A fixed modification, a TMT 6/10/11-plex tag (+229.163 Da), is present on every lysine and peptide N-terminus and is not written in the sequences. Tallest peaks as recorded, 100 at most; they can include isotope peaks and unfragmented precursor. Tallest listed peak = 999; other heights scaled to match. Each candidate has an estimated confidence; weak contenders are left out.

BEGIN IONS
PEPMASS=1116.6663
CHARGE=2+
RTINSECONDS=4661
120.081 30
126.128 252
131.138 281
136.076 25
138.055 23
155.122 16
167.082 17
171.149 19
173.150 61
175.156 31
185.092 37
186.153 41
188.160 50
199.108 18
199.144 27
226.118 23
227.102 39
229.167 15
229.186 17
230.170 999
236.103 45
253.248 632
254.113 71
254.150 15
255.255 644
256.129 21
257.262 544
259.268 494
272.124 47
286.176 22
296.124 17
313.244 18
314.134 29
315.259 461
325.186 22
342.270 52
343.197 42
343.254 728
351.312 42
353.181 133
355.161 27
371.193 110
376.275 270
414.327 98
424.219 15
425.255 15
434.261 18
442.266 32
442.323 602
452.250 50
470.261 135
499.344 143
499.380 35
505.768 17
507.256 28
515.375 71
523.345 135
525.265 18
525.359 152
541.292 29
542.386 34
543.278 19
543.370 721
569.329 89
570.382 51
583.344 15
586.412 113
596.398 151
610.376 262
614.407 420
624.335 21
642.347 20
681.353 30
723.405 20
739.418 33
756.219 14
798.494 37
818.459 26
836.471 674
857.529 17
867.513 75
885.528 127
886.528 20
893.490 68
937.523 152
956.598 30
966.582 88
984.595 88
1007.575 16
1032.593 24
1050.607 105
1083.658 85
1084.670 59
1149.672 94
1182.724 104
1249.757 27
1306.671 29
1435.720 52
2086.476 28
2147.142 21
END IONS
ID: IVTAPSSVVVLTPESFK, confident
PTMs: only the fixed ones
Formula: C98[13C]8H176N20[15N]2O29
Calculated monoisotopic mass: 2231.3183 Da
Cleavages seen: 15 of 16
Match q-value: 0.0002
Species: Pisum sativum
Measured neutral mass: 2231.318 Da
Peak identities: whole tag = 230.17; b1 = 343.25; b3 = 543.37; y5 = 836.47; b2 = 442.32; a1 = 315.26; b4 = 614.41; reporter = 131.14; y1 = 376.28; y3 = 610.38; reporter = 126.13; b3-H2O = 525.36; y6 = 937.52; b4-H2O = 596.40; y2 = 523.35; internal PSSVV = 470.26; b7 = 885.53; a4 = 586.41; internal PSSV = 371.19; y7 = 1050.61; b10 = 1182.72; a2 = 414.33; y8 = 1149.67; internal PSSVVV = 569.33; b8-H2O = 966.58; b8 = 984.60; b9 = 1083.66; b7-H2O = 867.51; internal PSS-H2O = 254.11; a3 = 515.38; b9 M+1 = 1084.67; internal PSS = 272.12; internal PE = 227.10; internal PS = 185.09; b6 = 798.49; y4 = 739.42; a8 = 956.60; imm. F = 120.08; internal PES = 314.13; internal VV = 199.14; y5-H2O = 818.46; y7-H2O = 1032.59; internal SVV = 286.18; internal APS = 256.13; b7 M+1 = 886.53; internal VV-CO = 171.15; internal TP = 199.11; internal PS-H2O = 167.08; a7 = 857.53; internal PES-H2O = 296.12

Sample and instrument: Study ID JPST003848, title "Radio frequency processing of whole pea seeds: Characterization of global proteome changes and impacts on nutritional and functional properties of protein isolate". Sample organism: Lathyrus oleraceus subsp. oleraceus. The sample: material: seed protein isolate. The digestion used trypsin. Analysis was carried out on Q Exactive.